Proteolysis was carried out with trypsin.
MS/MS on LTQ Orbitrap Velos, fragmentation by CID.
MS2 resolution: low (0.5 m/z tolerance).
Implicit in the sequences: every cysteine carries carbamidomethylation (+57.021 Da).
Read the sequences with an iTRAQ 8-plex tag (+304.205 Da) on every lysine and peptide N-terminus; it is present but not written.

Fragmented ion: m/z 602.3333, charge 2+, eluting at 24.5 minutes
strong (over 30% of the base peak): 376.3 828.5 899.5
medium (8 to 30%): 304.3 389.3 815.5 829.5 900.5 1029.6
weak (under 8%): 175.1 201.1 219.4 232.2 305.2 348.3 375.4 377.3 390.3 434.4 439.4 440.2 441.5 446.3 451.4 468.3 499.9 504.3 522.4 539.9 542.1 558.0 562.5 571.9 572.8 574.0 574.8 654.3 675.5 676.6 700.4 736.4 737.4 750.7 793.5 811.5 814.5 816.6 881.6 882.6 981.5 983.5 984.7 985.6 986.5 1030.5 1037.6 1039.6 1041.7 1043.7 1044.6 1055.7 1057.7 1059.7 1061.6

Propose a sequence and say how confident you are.
APQVDVDR
Conf.: 85%

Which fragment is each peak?
ion	m/z
y1	175.1
a1	348.3
b1	376.3
b1 iso1	377.3
y3	389.3
y3 iso1	390.3
y4	504.3
b4	700.4
b5	815.5
b5 iso1	816.6
y7	828.5
y7 iso1	829.5
b7	1029.6
b7 iso1	1030.5

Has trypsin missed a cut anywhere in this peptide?
No missed sites.

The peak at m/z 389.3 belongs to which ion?
m/z 389.3 is assigned as y3, that is, the last 3 residues (VDR), charge 1+.